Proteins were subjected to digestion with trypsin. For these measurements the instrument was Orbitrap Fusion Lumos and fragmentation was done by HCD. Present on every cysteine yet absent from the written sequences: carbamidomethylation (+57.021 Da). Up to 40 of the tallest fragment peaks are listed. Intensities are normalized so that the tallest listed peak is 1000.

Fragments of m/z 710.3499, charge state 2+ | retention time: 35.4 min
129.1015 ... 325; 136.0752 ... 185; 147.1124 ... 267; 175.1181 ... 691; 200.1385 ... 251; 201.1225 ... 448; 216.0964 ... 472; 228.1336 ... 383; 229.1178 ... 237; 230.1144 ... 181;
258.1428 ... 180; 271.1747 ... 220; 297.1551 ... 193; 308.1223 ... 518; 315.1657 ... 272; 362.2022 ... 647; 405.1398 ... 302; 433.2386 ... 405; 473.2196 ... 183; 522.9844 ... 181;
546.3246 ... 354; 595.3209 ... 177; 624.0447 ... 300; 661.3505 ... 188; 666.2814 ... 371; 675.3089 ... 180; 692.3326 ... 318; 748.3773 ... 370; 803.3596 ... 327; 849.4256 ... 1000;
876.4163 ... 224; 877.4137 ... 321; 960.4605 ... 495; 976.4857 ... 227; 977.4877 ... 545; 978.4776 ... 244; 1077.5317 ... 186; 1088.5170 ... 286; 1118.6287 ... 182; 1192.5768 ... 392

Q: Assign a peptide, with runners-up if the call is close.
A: GGISQQTSDLASQK (0.90)

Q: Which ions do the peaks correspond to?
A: 129.10 y1-H2O | 147.11 y1 | 200.14 a3 | 201.12 internal IS | 216.10 internal SQ | 228.13 b3 | 229.12 internal DL | 230.11 internal QT | 258.14 y2-NH3 | 297.16 b4-H2O | 315.17 b4 | 362.20 y3 | 433.24 y4 | 546.32 y5 | 661.35 y6 | 748.38 y7 | 849.43 y8 | 960.46 y9-NH3 | 977.49 y9 | 1088.52 y10-NH3 | 1192.58 y11

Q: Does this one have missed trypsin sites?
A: None.

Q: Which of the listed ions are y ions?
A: y1, y3, y4, y5, y6, y7, y8, y9 and y11.

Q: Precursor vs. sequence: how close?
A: The m/z calculates to 710.3573, so the error is -10.5 ppm.